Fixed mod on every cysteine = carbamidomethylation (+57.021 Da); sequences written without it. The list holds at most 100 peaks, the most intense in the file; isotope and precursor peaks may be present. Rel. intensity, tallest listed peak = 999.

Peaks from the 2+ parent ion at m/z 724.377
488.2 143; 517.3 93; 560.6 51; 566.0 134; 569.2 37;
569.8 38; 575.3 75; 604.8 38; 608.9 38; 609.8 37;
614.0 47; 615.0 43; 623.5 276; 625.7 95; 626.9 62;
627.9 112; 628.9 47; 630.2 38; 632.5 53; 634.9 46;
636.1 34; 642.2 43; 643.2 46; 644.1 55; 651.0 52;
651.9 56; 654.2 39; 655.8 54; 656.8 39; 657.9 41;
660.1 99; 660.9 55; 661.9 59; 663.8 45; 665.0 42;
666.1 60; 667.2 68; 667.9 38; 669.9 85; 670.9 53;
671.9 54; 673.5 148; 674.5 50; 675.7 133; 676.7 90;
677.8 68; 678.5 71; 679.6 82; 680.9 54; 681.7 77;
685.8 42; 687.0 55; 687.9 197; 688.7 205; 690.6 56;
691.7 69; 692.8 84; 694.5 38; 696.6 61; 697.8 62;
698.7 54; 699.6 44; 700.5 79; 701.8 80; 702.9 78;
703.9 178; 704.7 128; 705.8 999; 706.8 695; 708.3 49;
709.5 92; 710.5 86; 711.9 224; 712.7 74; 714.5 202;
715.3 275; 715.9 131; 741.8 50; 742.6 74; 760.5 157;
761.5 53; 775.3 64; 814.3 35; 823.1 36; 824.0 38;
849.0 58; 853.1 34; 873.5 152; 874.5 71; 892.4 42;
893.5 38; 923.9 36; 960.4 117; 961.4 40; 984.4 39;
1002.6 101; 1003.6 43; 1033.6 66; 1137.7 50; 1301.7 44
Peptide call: SDDKELSGKPLMK
Confidence in the match: 99%
Share of listed intensity explained: 21%; Cleavages seen: 8 of 12; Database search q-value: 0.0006
Peak assignments: 488.2 [y_4], 566.0 [y_10^2+], 575.3 [b_5], 623.5 [y_11^2+], 673.5 [y_6], 674.5 [y_6 13C], 715.3 [precursor-H2O^2+], 760.5 [y_7], 761.5 [y_7 13C], 775.3 [b_7], 873.5 [y_8], 874.5 [y_8 13C], 960.4 [b_9], 961.4 [b_9 13C], 1002.6 [y_9], 1003.6 [y_9 13C], 1301.7 [b_12]

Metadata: This sample is of Chlamydomonas reinhardtii origin. The sample: run type: fraction series; material: whole cells; fraction: 50. Enzyme: trypsin. Fragmentation | CID. MS2 resolution: low (0.5 m/z tolerance).